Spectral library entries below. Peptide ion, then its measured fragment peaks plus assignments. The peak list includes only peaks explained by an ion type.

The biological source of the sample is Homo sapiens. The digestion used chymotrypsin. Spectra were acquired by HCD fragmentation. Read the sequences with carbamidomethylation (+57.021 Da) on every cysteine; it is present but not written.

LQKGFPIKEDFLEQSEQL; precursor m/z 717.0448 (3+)
(189.087 | 0.10) (SE-CO internal)|(198.088 | 0.11) (QS-H2O internal)|(199.072 | 0.15) (SE-H2O internal)|(216.098 | 0.10) (QS internal)|(217.082 | 0.26) (SE internal)
(225.124 | 0.15) (b2-NH3)|(240.098 | 0.29) (EQ-H2O internal)|(242.150 | 1.00) (b2)|(243.135 | 0.71) (y2-NH3)|(258.109 | 0.18) (EQ internal)
(260.161 | 0.41) (y2)|(327.131 | 0.19) (EQS-H2O internal)|(345.142 | 0.22) (EQS internal)|(371.193 | 0.09) (y3-H2O)|(372.177 | 0.11) (y3-NH3)
(546.342 | 0.10) (a5)|(574.337 | 0.57) (b5)|(578.824 | 0.09) (b10(2+))|(652.358 | 0.17) (b11(2+))|(652.859 | 0.18) (b11(2+) M+1)
(708.900 | 0.40) (b12(2+))|(730.378 | 0.11) (PIKEDF internal)|(773.421 | 0.51) (b13(2+))|(784.474 | 0.31) (b7)|(837.451 | 0.39) (b14(2+))
(837.953 | 0.44) (b14(2+) M+1)|(871.962 | 0.26) (b15-H2O(2+))|(872.460 | 0.36) (b15-NH3(2+))|(880.967 | 0.24) (b15(2+))|(936.483 | 0.15) (b16-H2O(2+))
(945.489 | 0.26) (b16(2+))|(954.500 | 0.11) (y16(2+))|(1009.517 | 0.20) (b17(2+))|(1156.639 | 0.09) (b10)|(1303.707 | 0.10) (b11)
(1416.790 | 0.12) (b12)|(1545.835 | 0.13) (b13)
Match confidence: 99%

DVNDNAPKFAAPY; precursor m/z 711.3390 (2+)
(169.098 | 0.03) (AP internal)|(182.082 | 0.02) (y1)|(187.108 | 0.12) (a2)|(215.103 | 0.06) (b2)|(226.156 | 0.04) (PK internal)
(230.078 | 0.03) (ND internal)|(279.135 | 1.00) (y2)|(329.147 | 0.02) (b3)|(344.122 | 0.03) (NDN internal)|(350.172 | 0.06) (y3)
(373.225 | 0.02) (PKF internal)|(415.159 | 0.03) (NDNA internal)|(418.247 | 0.03) (KFAA internal)|(444.174 | 0.02) (b4)|(444.262 | 0.04) (APKF internal)
(515.300 | 0.54) (PKFAA internal)|(541.191 | 0.02) (b5-NH3)|(558.218 | 0.02) (b5)|(611.245 | 0.01) (b6-H2O)|(612.229 | 0.05) (b6-NH3)
(612.353 | 0.01) (PKFAAP internal)|(629.255 | 0.13) (b6)|(793.427 | 0.11) (y7)|(864.465 | 0.03) (y8)|(978.508 | 0.02) (y9)
(983.462 | 0.01) (b9-H2O)|(1001.473 | 0.02) (b9)|(1055.484 | 0.01) (b10-NH3)|(1072.510 | 0.04) (b10)|(1093.535 | 0.02) (y10)
(1115.552 | 0.02) (a11)|(1125.536 | 0.01) (b11-H2O)|(1126.522 | 0.04) (b11-NH3)|(1143.547 | 0.10) (b11)|(1207.579 | 0.02) (y11)
Match confidence: 99%

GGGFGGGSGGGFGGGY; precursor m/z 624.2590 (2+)
(115.051 | 0.05) (b2)|(120.081 | 0.38) (imm. F)|(136.076 | 0.52) (imm. Y)|(172.072 | 0.12) (b3)|(177.103 | 0.07) (GF-CO internal)
(182.082 | 1.00) (y1)|(205.098 | 0.04) (GF internal)|(239.104 | 0.62) (y2)|(262.120 | 0.05) (GGF internal)|(291.146 | 0.25) (a4)
(296.125 | 0.13) (y3)|(319.142 | 0.12) (b4)|(335.137 | 0.10) (y4-H2O)|(348.168 | 0.17) (a5)|(353.147 | 0.15) (y4)
(376.163 | 0.10) (b5)|(405.190 | 0.10) (a6)|(415.174 | 0.09) (b6-H2O)|(433.185 | 0.08) (b6)|(462.212 | 0.05) (a7)
(472.196 | 0.13) (b7-H2O)|(490.207 | 0.04) (b7)|(500.216 | 0.08) (y5)|(549.244 | 0.06) (a8)|(557.238 | 0.05) (y6)
(559.228 | 0.22) (b8-H2O)|(577.239 | 0.09) (b8)|(614.260 | 0.04) (y7)|(616.250 | 0.14) (b9-H2O)|(634.261 | 0.06) (b9)
(671.281 | 0.07) (y8)|(673.272 | 0.12) (b10-H2O)|(691.283 | 0.05) (b10)|(730.293 | 0.16) (b11-H2O)|(748.304 | 0.11) (b11)
(877.362 | 0.14) (b12-H2O)|(895.373 | 0.04) (b12)|(911.368 | 0.08) (y12-H2O)|(929.378 | 0.06) (y12)|(934.384 | 0.09) (b13-H2O)
(991.405 | 0.11) (b14-H2O)|(1048.427 | 0.13) (b15-H2O)|(1066.438 | 0.06) (b15)
Match confidence: 99%